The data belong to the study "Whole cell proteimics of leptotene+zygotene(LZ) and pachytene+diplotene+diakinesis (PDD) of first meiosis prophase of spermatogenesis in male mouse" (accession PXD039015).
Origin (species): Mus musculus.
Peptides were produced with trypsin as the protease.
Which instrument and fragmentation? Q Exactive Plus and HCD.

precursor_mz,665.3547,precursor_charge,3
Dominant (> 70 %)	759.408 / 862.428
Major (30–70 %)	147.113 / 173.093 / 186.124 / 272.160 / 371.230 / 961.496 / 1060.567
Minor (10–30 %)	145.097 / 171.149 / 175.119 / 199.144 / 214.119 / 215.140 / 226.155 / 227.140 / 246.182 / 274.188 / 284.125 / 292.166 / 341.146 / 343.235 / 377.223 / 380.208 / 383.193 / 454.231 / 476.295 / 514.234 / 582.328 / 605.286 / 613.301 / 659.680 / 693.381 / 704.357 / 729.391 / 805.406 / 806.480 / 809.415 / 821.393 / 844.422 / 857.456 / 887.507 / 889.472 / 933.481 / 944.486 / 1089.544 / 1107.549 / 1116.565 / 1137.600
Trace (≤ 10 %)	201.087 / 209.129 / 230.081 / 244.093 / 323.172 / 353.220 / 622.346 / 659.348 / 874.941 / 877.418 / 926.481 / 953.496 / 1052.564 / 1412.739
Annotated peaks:
y1 +K: 147.113
y2 +V: 246.182
y3 +M: 377.223
y4 +V: 476.295
y7 +PGE: 759.408
y7++: 380.208
y8 +K: 887.507
y10 +SY: 1137.600
y12 +FQ: 1412.739
y16++: 933.481
b2 +KP: 226.155
b5 +DQI: 582.328
b6 +F: 729.391
b7 +Q: 857.456
b8 +S: 944.486
b9 +Y: 1107.549
b14++: 809.415
b15++ +M: 874.941
b2-NH3: 209.129
b3-H2O: 323.172
b8-H2O: 926.481
b9-H2O: 1089.544
prec-H2O+++: 659.348
prec-NH3+++: 659.680
int(PGE): 284.125
int(PDQ): 341.146
int(PGEV): 383.193
int(PDQI): 454.231
int(PGEVM): 514.234
int(PGEVMV): 613.301
Peptide call: KPDQIFQSYKPGEVMVK
Confidence: high, 99%
PTMs: none; Calculated monoisotopic mass: 1993.0343 Da; Precursor mass error: +4.0 ppm; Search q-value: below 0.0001; Protein: Ubiquitin carboxyl-terminal hydrolase 47 (Usp47, Q8BY87); Location: 701-717; Organism: Mus musculus; Observed mass: 1993.042 Da; Order not fixed by the main ion series: D3-I5, P11-E13